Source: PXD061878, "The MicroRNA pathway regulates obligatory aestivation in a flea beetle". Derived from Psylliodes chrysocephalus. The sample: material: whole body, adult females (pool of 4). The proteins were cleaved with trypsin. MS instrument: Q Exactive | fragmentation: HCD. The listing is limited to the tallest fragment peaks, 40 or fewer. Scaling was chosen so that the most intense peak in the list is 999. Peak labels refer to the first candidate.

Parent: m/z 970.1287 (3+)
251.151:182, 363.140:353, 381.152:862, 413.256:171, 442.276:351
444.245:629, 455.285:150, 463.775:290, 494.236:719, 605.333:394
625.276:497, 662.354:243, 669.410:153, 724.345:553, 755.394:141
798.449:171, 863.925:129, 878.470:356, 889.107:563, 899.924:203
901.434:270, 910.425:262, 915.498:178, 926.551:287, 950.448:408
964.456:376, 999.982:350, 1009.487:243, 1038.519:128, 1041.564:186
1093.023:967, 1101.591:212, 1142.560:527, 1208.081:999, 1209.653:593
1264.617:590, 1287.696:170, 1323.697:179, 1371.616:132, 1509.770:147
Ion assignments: y4 = 442.276, y6 = 669.410, y7 = 798.449, y8 = 926.551, y8(2+) = 463.775, y9 = 1041.564, y11 = 1209.653, y11(2+) = 605.333, y12 = 1323.697, y12(2+) = 662.354, y14 = 1509.770, y14(2+) = 755.394, y16(2+) = 899.924, y17(2+) = 950.448, y18(2+) = 999.982, y19(2+) = 1093.023, y20(2+) = 1142.560, y21(2+) = 1208.081, y22(2+) = 1264.617, y23(3+) = 889.107, b3 = 381.152, b4 = 494.236, b5 = 625.276, b6 = 724.345, b7 = 910.425, b8 = 1009.487, b3-H2O = 363.140, precursor-NH3(3+) = 964.456, internal-HL = 251.151
Potential peptides:
1) NEHLMVWVTC[Carbamidomethyl]EGENPADKENIGPLR - 99%
Modifications: carbamidomethylation on C10
Theoretical neutral mass: 2907.3644 Da
Mass error: -0.0 ppm
Share of listed intensity explained: 82%
Cleavages seen: 16 of 24
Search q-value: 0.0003
Protein match: Sodium/potassium-transporting ATPase subunit beta-2 (PSYICH_LOCUS624, A0A9P0CGP9)
Location: 227-251
Measured neutral mass: 2907.364 Da